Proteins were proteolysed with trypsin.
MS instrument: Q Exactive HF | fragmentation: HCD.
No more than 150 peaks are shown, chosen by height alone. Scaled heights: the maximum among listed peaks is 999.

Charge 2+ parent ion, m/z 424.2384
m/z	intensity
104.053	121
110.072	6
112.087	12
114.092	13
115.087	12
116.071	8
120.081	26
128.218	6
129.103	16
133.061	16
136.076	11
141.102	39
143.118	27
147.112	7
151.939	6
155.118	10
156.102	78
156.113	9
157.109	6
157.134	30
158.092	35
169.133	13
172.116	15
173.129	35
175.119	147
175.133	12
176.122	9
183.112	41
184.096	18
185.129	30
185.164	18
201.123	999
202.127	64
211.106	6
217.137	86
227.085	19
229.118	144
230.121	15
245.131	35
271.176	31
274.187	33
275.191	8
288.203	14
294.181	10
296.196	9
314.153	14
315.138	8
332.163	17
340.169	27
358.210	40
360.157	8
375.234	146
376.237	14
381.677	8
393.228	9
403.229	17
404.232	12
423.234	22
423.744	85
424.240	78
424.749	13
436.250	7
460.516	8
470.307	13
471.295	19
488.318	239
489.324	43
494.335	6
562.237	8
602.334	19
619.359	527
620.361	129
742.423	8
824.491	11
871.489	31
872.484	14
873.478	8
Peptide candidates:
#1 DIMLSLR (secure, 99%)
Formula: C36H66N10O11S; Precursor mass error: -1.3 ppm; Explained intensity: 77%; Backbone bonds with an ion: 5 of 6; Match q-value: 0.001; Observed mass: 846.462 Da; Residues whose order the peaks leave open: D1-I2
Assigned peaks:
y1 +R	175.119
y2 +L	288.203
y3 +S	375.234
y4 +L	488.318
y5 +M	619.359
b2 +DI	229.118
b3 +M	360.157
y1-H2O	157.109
y1-NH3	158.092
y2-NH3	271.176
y3-NH3	358.210
y4-H2O	470.307
y4-NH3	471.295
y5-NH3	602.334
b2-H2O	211.106
a2	201.123
a3	332.163
precursor 2+	424.240
internal-IM-CO	217.137
internal-IM	245.131
imm M	104.053
imm R-NH3	112.087
y1 iso1	176.122
a2 iso1	202.127
b2 iso1	230.121
y3 iso1	376.237
y4 iso1	489.324
y5 iso1	620.361